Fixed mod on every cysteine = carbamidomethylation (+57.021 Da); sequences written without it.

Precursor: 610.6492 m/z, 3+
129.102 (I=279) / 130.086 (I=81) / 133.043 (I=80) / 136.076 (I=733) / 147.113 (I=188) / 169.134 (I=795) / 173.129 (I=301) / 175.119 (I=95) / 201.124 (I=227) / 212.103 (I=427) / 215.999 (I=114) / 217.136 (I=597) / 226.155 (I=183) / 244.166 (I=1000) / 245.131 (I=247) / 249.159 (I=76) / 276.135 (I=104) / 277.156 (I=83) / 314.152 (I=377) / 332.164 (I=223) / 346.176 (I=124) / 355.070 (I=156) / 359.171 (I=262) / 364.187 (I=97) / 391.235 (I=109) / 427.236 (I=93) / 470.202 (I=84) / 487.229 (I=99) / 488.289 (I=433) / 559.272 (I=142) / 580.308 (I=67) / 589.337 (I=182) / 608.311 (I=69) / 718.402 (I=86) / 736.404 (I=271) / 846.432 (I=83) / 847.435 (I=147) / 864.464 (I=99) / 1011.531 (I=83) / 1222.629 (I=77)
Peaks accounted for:
y1 +K	147.11
y2 +P	244.17
y3 +F	391.24
y4 +P	488.29
y5 +T	589.34
y6 +F	736.40
y7 +Q	864.46
y8 +F	1011.53
y10 +PN	1222.63
b2 +LM	245.13
b3 +S	332.16
b5 +LY	608.31
y1-18	129.10
y1-17	130.09
y2-18	226.16
y6-18	718.40
y7-17	847.44
b3-18	314.15
b4-18	427.24
a2	217.14
internal-SL-28	173.13
internal-SL	201.12
internal-PN	212.10
internal-LY-28	249.16
internal-FQ	276.14
internal-LY	277.16
internal-FTP	346.18
internal-PNF	359.17
internal-SLY	364.19
internal-PNFQ	487.23
immonium Y	136.08
Candidate: LMSLYPNFQFTPFPK
Posterior probability: 99%
PTMs: none | Formula: C90H128N18O21S | Precursor error: +1.9 ppm | Cleavages seen: 11 of 14 | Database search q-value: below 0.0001 | From protein: GDP-L-fucose synthase (EmuJ_000476900, A0A068Y5G1) | Protein's organism: Echinococcus multilocularis | Measured neutral mass: 1828.926 Da | Stretches of unproven order: L1-M2, L4-Y5, P6-N7

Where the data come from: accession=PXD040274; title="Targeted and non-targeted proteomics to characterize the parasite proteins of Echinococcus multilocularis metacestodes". The biological source of the sample is Echinococcus multilocularis. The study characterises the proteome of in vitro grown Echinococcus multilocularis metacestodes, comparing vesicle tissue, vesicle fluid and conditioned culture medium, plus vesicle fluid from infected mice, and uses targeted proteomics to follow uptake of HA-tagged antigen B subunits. The sample: material: metacestode vesicle tissue; method: nanoLC C18, Q Exactive, data-dependent label-free. The proteins were cleaved with trypsin. These are HCD spectra.